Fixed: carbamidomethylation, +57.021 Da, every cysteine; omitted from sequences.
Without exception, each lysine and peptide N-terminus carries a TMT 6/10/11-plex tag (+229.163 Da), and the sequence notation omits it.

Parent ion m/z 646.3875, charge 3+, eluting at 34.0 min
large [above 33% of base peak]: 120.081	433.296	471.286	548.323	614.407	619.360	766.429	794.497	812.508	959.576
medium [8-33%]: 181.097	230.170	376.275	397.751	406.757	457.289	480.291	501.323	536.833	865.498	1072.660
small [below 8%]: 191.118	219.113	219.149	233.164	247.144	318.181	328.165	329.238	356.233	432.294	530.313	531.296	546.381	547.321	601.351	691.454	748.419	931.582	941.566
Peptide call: VTALPTFIVFAN(+0.98)GK
Confidence in the match: near certain, 99%
Alternatives: none
Mods: deamidation on N12
Molecular formula: C87[13C]8H151N17[15N]2O23
Calculated monoisotopic mass: 1936.1439 Da
Share of listed intensity explained: 83%
Backbone bonds with an ion: 11 of 13
Protein: Putative thioredoxin protein (CTHT_0073130, G0SHR8)
Position in protein: 75-88
Species: Chaetomium thermophilum
Order taken from the database: T2-A3, P5-T6
Peak identities: 548.323 (y3) | 614.407 (b4) | 120.081 (immonium F) | 433.296 (y2) | 619.360 (y4) | 959.576 (b7) | 794.497 (b6-18) | 766.429 (y5) | 812.508 (b6) | 501.323 (b3) | 376.275 (y1) | 865.498 (y6) | 230.170 (cleaved tag) | 1072.660 (b8) | 941.566 (b7-18) | 219.149 (internal VF-28) | 191.118 (internal FA-28) | 931.582 (a7) | 531.296 (y3-17) | 601.351 (y4-18) | 247.144 (internal VF) | 530.313 (y3-18) | 219.113 (internal FA) | 318.181 (internal VFA) | 329.238 (b1)

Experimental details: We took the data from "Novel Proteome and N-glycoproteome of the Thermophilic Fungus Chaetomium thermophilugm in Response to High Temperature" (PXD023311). The sample is from Thermochaetoides thermophila. Recorded for this sample: strain: CGMCC 3.17990; material: mycelium; medium: CCM medium; time: 3 days growth; temperature: 30, 50 and 55 °C mixed in one TMT set; fraction: 7. Enzyme: trypsin. Spectra were recorded on Q Exactive Plus using HCD fragmentation.